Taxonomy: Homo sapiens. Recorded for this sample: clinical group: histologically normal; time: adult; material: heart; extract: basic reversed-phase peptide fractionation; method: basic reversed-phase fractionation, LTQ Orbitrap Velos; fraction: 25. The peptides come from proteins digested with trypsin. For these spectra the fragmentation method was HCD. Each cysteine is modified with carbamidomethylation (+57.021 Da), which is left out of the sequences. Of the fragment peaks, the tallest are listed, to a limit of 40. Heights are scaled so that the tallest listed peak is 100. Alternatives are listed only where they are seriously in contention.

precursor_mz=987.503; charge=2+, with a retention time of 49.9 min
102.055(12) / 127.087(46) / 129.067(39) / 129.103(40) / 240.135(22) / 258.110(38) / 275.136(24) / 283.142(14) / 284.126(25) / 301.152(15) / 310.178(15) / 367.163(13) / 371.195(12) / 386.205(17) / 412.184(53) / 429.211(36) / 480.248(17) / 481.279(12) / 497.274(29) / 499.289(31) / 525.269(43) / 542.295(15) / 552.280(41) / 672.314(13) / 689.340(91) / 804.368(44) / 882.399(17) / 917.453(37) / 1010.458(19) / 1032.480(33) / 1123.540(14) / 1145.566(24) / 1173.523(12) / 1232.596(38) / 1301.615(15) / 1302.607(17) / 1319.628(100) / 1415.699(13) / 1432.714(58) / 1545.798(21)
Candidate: [+43.0058]-GAEKLLSSLDIDHNQYK [tentative, 50%]; GAEK[+43.0058]LLSSLDIDHNQYK [tentative, 50%]
Protein: Myosin-7 (MYH7, P12883) | Position in protein: 741-757 | Protein's organism: Homo sapiens
Peak annotations (best match):
mz,ion
1319.628,y11
689.340,y5
1432.714,y12
412.184,b4-NH3
804.368,y6
525.269,b5-NH3
552.280,y4
129.103,y1-H2O
1232.596,y10
917.453,y7
429.211,b4
1032.480,y8
1145.566,y9
1545.798,y13
1302.607,y11-NH3
1301.615,y11-H2O
542.295,b5
310.178,y2
1415.699,y12-NH3
672.314,y5-NH3
102.055,immonium E